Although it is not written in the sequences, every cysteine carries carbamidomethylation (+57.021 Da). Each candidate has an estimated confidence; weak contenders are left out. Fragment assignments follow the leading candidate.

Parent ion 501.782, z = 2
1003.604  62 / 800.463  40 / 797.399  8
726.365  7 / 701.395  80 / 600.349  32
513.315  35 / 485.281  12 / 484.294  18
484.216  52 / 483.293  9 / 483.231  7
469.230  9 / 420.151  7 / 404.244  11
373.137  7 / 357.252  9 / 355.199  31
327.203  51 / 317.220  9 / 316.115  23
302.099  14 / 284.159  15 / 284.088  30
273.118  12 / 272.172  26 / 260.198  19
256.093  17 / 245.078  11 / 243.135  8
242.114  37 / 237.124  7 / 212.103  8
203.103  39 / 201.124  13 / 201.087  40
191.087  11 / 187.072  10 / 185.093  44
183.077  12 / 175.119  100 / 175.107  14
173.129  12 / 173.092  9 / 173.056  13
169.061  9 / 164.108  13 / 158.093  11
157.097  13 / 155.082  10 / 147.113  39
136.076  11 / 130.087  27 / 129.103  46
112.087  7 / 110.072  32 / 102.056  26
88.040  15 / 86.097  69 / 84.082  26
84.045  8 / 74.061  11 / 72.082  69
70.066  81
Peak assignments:
m/z 175.119: y1 +R
m/z 513.315: y5
m/z 600.349: y6 +S
m/z 701.395: y7 +T
m/z 800.463: y8 +V
m/z 203.103: b2 +TT
m/z 158.093: y1-17
m/z 185.093: b2-18
m/z 284.159: b3-18
m/z 74.061: a1
m/z 175.107: a2
m/z 173.129: int(TV-28)
m/z 201.124: int(TV)
m/z 70.066: imm(P)
m/z 72.082: imm(V)
m/z 86.097: imm(L/I)
m/z 112.087: imm(R-17)
Call: TTVTSPLAGR
Match confidence: very high
Also possible: none found
Mods: none
Monoisotopic mass: 1001.5506 Da
Intensity explained: 43%
Bonds covered: 5 of 9
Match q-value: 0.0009
From protein: Glucose-specific phosphotransferase enzyme IIA component (crr, A0ABY3ZB41)
Residues: 2-11

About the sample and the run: Sample from Streptomyces rimosus subsp. rimosus. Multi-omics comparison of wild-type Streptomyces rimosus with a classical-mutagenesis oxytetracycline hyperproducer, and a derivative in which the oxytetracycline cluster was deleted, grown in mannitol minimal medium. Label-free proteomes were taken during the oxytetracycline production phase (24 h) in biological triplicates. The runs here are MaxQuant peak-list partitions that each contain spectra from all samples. Experimental condition: material: cells. Digest: trypsin. The experiment used Q Exactive HF as its mass spectrometer. Processing: isotope clusters collapsed and converted to charge 1; other peaks left as measured.